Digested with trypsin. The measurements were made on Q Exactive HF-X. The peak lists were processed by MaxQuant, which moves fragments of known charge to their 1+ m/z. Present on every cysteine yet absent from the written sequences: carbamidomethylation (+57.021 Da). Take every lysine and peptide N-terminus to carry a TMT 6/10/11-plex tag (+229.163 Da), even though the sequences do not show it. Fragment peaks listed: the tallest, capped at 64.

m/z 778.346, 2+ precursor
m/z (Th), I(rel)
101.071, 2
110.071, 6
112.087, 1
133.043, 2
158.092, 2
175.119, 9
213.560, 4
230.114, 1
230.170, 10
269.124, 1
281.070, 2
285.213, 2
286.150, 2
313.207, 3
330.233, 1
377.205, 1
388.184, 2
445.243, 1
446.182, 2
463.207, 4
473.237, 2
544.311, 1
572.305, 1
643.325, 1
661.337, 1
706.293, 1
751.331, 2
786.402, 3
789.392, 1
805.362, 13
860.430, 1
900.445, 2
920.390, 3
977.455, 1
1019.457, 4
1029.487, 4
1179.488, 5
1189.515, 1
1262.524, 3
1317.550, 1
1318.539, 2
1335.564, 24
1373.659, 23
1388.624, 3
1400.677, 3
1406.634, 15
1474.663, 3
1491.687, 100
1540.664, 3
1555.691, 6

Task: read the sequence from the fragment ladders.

The neutral mass of the precursor (m/z 778.346, 2+) is 1554.677 Da.

y series, C-terminal end first, starting from the mass of water plus a proton (19.018):
y1 175.119: +156.101 = R
y3 463.207: +288.088 = a gap (could be C(+57.02) + Q, in either order)
y5 706.293: +243.086 = a gap (could be D + Q, or E + N, or G + W, in either order)
y6 805.362: +99.069 = V
y7 920.390: +115.028 = D
y8 1019.457: +99.067 = V
y9 1179.488: +160.031 = C(+57.02)
Going from the last y ion to the whole peptide (MH+): 376.20 = M(+15.99) with the terminal +229.16

The b series is read from the N-terminus and starts from a proton (1.007):
b1 377.205: +376.198 = M(+15.99) with the terminal +229.16
b? 751.331: +374.126 = residues not identified by this step

Sequence with mass gaps: M(ox)CVDV[gap 243.086][gap 288.088]R.

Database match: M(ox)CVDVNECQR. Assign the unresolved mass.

- NE: calculated 243.086, observed 243.086
- C(cam)Q: calculated 288.089, observed 288.088
Calculated mass 1554.679 Da; observed 1554.677 Da.

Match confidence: 99%
Fragment annotation: 101.071 [Q immonium], 112.087 [R-17 immonium], 133.043 [C(cam) immonium], 158.092 [y_1-17], 175.119 [y_1], 230.170 [intact tag], 286.150 [y_2-17], 377.205 [b_1], 446.182 [y_3-17], 463.207 [y_3], 473.237 [b_2-64], 572.305 [b_3-64], 706.293 [y_5], 751.331 [b_4], 786.402 [b_5-64], 805.362 [y_6], 900.445 [b_6-64], 920.390 [y_7], 1019.457 [y_8], 1029.487 [b_7-64], 1179.488 [y_9], 1189.515 [b_8-64], 1555.691 [precursor]